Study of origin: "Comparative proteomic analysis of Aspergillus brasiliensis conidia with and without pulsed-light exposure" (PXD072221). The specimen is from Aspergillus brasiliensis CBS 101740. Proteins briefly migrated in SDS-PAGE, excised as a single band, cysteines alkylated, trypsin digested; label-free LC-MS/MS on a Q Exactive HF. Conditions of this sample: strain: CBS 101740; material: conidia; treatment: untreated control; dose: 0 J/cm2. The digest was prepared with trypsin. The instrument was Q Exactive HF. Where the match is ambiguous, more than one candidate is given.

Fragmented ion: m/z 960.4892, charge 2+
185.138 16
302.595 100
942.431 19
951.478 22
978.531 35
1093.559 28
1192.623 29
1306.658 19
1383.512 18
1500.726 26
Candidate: KYQGHNVDIITFNQSR
Conf.: 90%
Modifications: none
Theoretical neutral mass: 1918.9650 Da
Precursor error: -0.6 ppm
Intensity explained: 57%
Bonds covered: 5 of 15
Protein match: UTP--glucose-1-phosphate uridylyltransferase (ASPBRDRAFT_59659, A0A1L9U4G0)
Taxon: Aspergillus brasiliensis
Observed mass: 1918.964 Da
Stretches of unproven order: K1-Q3, G4-H5, I9-R16
Peak labels:
942.431: b8
951.478: prec-H2O(2+)
978.531: y8
1093.559: y9
1192.623: y10
1306.658: y11
1500.726: y13